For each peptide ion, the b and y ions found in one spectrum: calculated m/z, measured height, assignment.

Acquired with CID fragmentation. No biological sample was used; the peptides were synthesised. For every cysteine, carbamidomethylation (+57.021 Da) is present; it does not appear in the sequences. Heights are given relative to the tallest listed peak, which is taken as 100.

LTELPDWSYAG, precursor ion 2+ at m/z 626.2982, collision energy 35
215.139;5 (b2+), 310.140;9 (y3+), 344.182;13 (b3+), 397.172;37 (y4+), 457.266;50 (b4+), 554.318;13 (b5+),
583.251;16 (y5+), 669.345;12 (b6+), 698.278;5 (y6+), 795.331;100 (y7+), 855.425;76 (b7+), 908.415;3 (y8+),
942.457;8 (b8+), 1037.457;1 (y9+), 1105.520;23 (b9+)

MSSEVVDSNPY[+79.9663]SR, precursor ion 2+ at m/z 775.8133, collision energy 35
262.151;3 (y2+), 435.154;6 (b4+), 459.671;1 (y7++), 505.181;9 (y3+), 509.206;2 (y8++), 534.223;21 (b5+),
558.740;2 (y9++), 602.233;77 (y4+), 623.261;1 (y10++), 633.291;22 (b6+), 666.777;11 (y11++), 710.293;7 (y12++),
716.276;28 (y5+), 748.318;26 (b7+), 803.308;40 (y6+), 835.350;10 (b8+), 918.335;100 (y7+), 949.393;22 (b9+),
1017.404;76 (y8+), 1046.446;1 (b10+), 1116.472;16 (y9+), 1245.515;2 (y10+), 1289.476;2 (b11+), 1332.547;2 (y11+),
1376.508;2 (b12+)

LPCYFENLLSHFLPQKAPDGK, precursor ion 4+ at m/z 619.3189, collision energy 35
204.134;20 (y2+), 211.144;1 (b2+), 371.175;3 (b3+), 372.206;2 (y7++), 416.214;8 (y4+), 420.732;9 (y8++),
442.238;2 (y12+++), 479.933;3 (y13+++), 487.251;10 (y5+), 517.628;2 (y14+++), 534.238;3 (b4+), 550.809;4 (y10++),
555.642;4 (y15+++), 598.656;2 (y16+++), 647.679;9 (y17+++), 662.854;29 (y12++), 681.307;13 (b5+), 687.021;13 (b17+++),
687.829;12 (b11++), 702.034;13 (y18+++), 719.396;30 (y13++), 743.405;2 (y7+), 755.377;29 (y19+++), 757.714;100 (b19+++),
761.363;14 (b12++), 775.938;3 (y14++), 787.728;14 (y20+++), 810.349;5 (b6+), 817.905;15 (b13++), 832.960;4 (y15++),
840.457;9 (y8+), 897.481;3 (y16++), 924.392;10 (b7+), 930.461;5 (b15++), 953.541;2 (y9+), 971.015;4 (y17++),
994.509;2 (b16++), 1030.027;4 (b17++), 1037.476;5 (b8+), 1052.547;1 (y18++), 1634.804;2 (b13+)